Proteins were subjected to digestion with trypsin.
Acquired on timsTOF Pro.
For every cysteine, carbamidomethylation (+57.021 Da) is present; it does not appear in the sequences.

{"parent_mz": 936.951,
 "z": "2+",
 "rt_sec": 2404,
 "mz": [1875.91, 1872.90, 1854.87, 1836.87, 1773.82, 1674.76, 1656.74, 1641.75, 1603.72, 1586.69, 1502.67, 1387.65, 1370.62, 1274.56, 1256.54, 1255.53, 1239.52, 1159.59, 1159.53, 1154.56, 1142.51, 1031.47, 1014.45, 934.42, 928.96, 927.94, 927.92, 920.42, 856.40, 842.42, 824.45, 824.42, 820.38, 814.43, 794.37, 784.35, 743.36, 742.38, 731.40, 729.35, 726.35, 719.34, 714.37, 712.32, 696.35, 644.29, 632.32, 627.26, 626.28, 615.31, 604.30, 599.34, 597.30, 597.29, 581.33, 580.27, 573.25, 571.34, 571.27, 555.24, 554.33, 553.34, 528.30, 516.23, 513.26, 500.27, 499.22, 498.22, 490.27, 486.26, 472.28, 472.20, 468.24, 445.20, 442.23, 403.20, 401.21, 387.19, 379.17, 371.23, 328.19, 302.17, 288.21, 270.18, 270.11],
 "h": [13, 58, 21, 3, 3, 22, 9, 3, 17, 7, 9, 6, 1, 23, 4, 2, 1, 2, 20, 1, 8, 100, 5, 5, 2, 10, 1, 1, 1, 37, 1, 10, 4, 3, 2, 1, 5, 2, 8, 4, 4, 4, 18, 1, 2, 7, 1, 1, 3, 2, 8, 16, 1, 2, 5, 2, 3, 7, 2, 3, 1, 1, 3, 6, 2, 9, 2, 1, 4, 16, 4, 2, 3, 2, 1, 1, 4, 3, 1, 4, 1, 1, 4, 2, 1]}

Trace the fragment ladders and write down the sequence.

The precursor's neutral mass is 1871.887 Da, given m/z 936.951 and charge 2+.

The y-ion series, read from the C-terminus, with a start of 19.018 (water plus a proton):
y2 288.21: +269.19 = maybe L/I + R; order not shown
y4 490.27: +202.06 = maybe A + M, or D + S; order not shown
y5 604.30: +114.03 = N
y6 719.34: +115.04 = D
y7 820.38: +101.04 = T
y8 934.42: +114.04 = N
y9 1031.47: +97.05 = P
y10 1159.53: +128.06 = Q
y11 1274.56: +115.03 = D
y12 1387.65: +113.09 = L/I
y13 1502.67: +115.02 = D
y14 1603.72: +101.05 = T
y15 1674.76: +71.04 = A
y16 1773.82: +99.06 = V
Subtract the last y ion from the whole peptide (MH+): 99.07 = V

For the b series, read from the N-terminus and start from a proton (1.007):
b? 270.18: +269.17 = maybe L/I + R; order not shown
b? 371.23: +101.05 = T
b? 486.26: +115.03 = D
b? 599.34: +113.08 = L/I
b? 714.37: +115.03 = D
b? 842.42: +128.05 = Q
b? 1154.56: +312.14 = a gap that this step does not resolve

Combined: VVATDLDQPNTDN<202.06><269.19>. These steps give only the mass of each gap. Read L as L or I.

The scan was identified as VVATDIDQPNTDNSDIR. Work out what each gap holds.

202.06 Da is SD, whose residues add up to 202.059.
269.19 Da is IR, whose residues add up to 269.185.
Total: 1871.886 Da calculated, 1871.887 Da from the precursor.

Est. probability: 99%
Explained peaks:
270.18,b3+
288.21,y2+
371.23,b4+
387.19,int. VATD
445.20,int. TDID
468.24,b5-H2O+
472.20,int. DIDQ
486.26,b5+
490.27,y4+
571.27,y10-H2O++
571.34,a6+
580.27,y10++
581.33,b6-H2O+
599.34,b6+
604.30,y5+
696.35,b7-H2O+
714.37,b7+
719.34,y6+
814.43,a8+
820.38,y7+
824.42,b8-H2O+
842.42,b8+
927.94,precursor-H2O++
934.42,y8+
1014.45,y9-NH3+
1031.47,y9+
1142.51,y10-NH3+
1154.56,b11+
1159.53,y10+
1256.54,y11-H2O+
1274.56,y11+
1370.62,y12-NH3+
1387.65,y12+
1502.67,y13+
1586.69,y14-NH3+
1603.72,y14+
1656.74,y15-H2O+
1674.76,y15+
1773.82,y16+
1872.90,precursor+